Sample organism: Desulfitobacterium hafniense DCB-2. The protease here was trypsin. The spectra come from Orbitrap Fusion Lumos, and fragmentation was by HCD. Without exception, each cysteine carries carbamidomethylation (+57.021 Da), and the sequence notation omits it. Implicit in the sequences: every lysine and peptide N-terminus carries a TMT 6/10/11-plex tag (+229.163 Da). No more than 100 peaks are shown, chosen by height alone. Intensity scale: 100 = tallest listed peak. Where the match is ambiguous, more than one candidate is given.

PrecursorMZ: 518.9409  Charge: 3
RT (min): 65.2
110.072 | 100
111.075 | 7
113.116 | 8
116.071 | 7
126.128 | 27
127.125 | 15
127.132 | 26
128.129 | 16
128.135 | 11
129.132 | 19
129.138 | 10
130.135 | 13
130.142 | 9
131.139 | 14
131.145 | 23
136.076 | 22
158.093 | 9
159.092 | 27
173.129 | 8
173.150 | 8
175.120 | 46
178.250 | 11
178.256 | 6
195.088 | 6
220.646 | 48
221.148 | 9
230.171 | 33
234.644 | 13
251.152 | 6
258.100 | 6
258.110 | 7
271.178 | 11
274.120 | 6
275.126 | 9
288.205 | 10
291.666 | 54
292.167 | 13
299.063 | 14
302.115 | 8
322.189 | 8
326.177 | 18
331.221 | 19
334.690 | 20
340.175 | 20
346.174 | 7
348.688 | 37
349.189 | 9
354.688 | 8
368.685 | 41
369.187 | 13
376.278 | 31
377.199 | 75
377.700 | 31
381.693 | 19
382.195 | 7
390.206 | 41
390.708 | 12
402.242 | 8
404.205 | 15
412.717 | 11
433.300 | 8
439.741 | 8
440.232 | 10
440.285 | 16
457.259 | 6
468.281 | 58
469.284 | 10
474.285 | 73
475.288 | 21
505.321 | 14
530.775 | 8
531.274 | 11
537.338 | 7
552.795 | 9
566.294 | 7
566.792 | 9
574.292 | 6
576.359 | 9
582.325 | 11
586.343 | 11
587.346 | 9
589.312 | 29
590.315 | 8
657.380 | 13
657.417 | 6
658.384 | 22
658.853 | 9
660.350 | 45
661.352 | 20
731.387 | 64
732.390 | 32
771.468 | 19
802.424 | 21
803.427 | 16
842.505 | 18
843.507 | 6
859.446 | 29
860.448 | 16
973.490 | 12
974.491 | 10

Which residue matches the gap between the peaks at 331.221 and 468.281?
For a gap of 137.060, the match is histidine (H), with residue mass 137.059.

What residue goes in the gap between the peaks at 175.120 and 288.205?
The two peaks differ by 113.085; this matches leucine or isoleucine (L/I), residue mass 113.084.

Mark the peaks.
y1 175.120
y2 288.205
y3 474.285
y4 589.312
y5 660.350
y6 731.387
y7 802.424
y8 859.446
y9 973.490
b1 331.221
b2 468.281
b2++ 234.644
b3 582.325
b3++ 291.666
b4++ 348.688
b5++ 377.199
b6++ 412.717
y1-NH3 158.093
y2-NH3 271.178
y3-NH3 457.259
b4-NH3++ 340.175
b5-NH3++ 368.685
b6-NH3++ 404.205
a2 440.285
internal AAD 258.110
internal DW-CO 274.120
internal DW 302.115
immonium H 110.072
immonium W 159.092
whole tag 230.171
tag reporter 126.128
tag reporter 127.125
tag reporter 127.132
tag reporter 128.129
tag reporter 128.135
tag reporter 129.132
tag reporter 129.138
tag reporter 130.135
tag reporter 130.142
tag reporter 131.139
tag reporter 131.145
immonium H isotope 111.075
b3++ isotope 292.167
b4++ isotope 349.189
b5-NH3++ isotope 369.187
b5++ isotope 377.700
b2 isotope 469.284
y3 isotope 475.288
y4 isotope 590.315
y5 isotope 661.352
y6 isotope 732.390
y7 isotope 803.427
y8 isotope 860.448
y9 isotope 974.491

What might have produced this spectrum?
THNNGAAADWLR
Match probability: 0.99

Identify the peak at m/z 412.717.
m/z 412.717 is assigned as b6++, that is, the first 6 residues (THNNGA), charge 2+.

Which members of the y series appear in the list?
y1, y2, y3, y4, y5, y6, y7, y8 and y9.